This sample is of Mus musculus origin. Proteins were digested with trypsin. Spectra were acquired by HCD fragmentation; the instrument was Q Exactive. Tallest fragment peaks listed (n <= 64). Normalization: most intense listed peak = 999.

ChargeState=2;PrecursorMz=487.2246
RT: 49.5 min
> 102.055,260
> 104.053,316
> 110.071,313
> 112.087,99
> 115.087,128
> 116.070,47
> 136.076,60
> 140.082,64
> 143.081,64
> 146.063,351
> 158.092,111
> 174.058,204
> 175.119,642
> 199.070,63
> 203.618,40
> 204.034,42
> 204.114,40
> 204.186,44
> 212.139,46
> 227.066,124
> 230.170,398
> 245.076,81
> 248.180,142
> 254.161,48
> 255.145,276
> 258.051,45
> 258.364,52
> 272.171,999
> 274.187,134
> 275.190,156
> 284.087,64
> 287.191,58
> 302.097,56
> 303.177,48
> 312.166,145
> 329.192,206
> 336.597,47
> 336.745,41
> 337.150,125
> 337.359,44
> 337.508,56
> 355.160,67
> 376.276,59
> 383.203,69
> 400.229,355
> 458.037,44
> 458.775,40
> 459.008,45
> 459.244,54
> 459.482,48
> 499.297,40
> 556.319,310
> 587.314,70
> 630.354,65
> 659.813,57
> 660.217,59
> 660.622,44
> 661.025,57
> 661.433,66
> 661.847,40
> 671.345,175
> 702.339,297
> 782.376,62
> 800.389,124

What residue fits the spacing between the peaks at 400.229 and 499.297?
A residue mass of 99.068, that of valine (V), matches the observed gap of 99.068.

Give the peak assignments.
y1 +R (175.119) | y2 +P (272.171) | y3 +G (329.192) | y4 +A (400.229) | y5 +V (499.297) | y6 +G (556.319) | y7 +D (671.345) | y8 +E (800.389) | b1 +[+42.0106]-M (174.058) | y1-NH3 (158.092) | y2-H2O (254.161) | y2-NH3 (255.145) | y3-NH3 (312.166) | y4-NH3 (383.203) | y8-H2O (782.376) | a1 (146.063) | internal-ED-H2O (227.066) | internal-ED (245.076) | internal-EDG-H2O (284.087) | internal-EDG (302.097) | Imm-E (102.055) | Imm-M (104.053) | Imm-R-NH3 (112.087)

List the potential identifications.
* [+42.0106]-MEDGVAGPR [near certain, 99%]

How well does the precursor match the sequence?
Calculated m/z 487.2240 implies an error of +1.2 ppm.

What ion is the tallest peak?
At m/z 272.171: y2, corresponding to the last 2 residues (PR), charge 1+.

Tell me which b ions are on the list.
b1.

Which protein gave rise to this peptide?
Calcipressin-1 (Rcan1, Q9JHG6), residues 1 to 9.